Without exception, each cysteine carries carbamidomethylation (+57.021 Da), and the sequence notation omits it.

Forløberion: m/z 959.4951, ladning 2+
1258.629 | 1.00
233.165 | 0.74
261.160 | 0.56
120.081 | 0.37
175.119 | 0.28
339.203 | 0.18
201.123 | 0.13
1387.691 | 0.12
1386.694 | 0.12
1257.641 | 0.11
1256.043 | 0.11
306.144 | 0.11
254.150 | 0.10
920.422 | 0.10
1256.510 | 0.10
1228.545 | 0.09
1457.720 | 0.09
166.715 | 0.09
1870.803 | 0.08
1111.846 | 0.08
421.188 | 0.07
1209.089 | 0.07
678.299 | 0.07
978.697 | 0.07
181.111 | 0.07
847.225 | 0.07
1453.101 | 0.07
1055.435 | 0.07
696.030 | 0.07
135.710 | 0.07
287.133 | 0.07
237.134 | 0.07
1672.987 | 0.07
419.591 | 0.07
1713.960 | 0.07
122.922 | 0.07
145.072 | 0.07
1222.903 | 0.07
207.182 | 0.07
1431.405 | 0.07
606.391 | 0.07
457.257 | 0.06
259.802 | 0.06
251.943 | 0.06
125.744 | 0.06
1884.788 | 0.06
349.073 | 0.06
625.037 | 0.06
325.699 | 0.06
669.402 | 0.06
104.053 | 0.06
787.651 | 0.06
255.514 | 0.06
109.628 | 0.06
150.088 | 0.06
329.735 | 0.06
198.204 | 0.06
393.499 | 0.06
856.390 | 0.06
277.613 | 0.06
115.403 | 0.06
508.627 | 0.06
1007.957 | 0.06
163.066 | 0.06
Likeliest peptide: FLLSAQPLQLQ(+0.98)AWMDR (0.95); or FLLSAQPLQ(+0.98)LQAWMDR (0.05)
Formula: C88H136N22O24S
Calculated monoisotopic mass: 1916.9819 Da
Cleavages seen: 8 of 15
Order taken from the database: F1-L2, L3-S4, P7-Q9, L10-Q11, A12-W13, M14-D15
Fragment annotation (top candidate):
- 104.053: imm M
- 120.081: imm F
- 175.119: y1
- 201.123: internal LS
- 233.165: a2
- 261.160: b2
- 287.133: internal SAQ
- 339.203: internal QPL
- 421.188: y3
- 678.299: y5
- 920.422: y7
- 1258.629: y10
- 1386.694: y11
- 1387.691: y11 iso1
- 1457.720: y12

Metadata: Sample organism: Homo sapiens. Sample details: clinical group: histologically normal; time: adult; material: retina; extract: SDS-PAGE gel protein fractionation; method: gel fractionation, LTQ Orbitrap Velos; fraction: 16. Cleavage enzyme: trypsin. Precursor fragmentation: HCD.